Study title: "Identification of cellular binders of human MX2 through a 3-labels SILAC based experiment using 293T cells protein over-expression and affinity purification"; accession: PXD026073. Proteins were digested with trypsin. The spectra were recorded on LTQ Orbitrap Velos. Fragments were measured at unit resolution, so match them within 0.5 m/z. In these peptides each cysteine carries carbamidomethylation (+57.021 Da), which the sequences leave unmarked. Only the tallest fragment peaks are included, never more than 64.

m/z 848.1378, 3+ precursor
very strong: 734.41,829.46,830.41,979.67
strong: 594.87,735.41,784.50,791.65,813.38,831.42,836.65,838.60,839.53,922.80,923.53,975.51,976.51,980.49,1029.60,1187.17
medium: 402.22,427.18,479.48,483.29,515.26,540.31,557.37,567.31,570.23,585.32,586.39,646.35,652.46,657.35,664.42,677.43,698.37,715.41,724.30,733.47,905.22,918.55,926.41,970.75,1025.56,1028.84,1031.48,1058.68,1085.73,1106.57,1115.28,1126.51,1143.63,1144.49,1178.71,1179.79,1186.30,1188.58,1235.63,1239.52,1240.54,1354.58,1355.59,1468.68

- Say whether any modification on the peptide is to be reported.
  Yes. Modification(s): a heavy SILAC label on K8 and a heavy SILAC label on R22.

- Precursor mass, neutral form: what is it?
  2541.392 Da, obtained as 3 × (m/z − 1.00728).

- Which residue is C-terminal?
  Arginine (R).

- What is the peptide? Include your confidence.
  GISDLVLK[+8.0142]EYLDNVQLGHILER[+10.0083] [firm, 99%]

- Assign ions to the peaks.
    734.41 y6
  829.46 y21+++ or y7-H2O
  979.67 y16++
  791.65 y20+++
  975.51 y8
  784.50 b14++
  735.41 y6 isotope
  922.80 y15++
  594.87 y10++
  976.51 y8 isotope
  724.30 y18+++
  1179.79 b21++
  677.43 y5
  585.32 b6
  698.37 b7
  540.31 y4
  1058.68 b19++
  427.18 y3
  1354.58 b12
  1126.51 b10
  652.46 y11++
  1085.73 y18++
  1188.58 y10
  567.31 b6-H2O
  1143.63 y19++
  1355.59 b12 isotope
  905.22 b16++
  1239.52 b11
  1115.28 b20++
  557.37 a6
  1468.68 b13
  1240.54 b11 isotope

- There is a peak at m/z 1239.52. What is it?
  The peak at m/z 1239.52 is assigned to b11, which represents the first 11 residues (GISDLVLKEYL), charge 1+.

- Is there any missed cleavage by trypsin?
  There are none.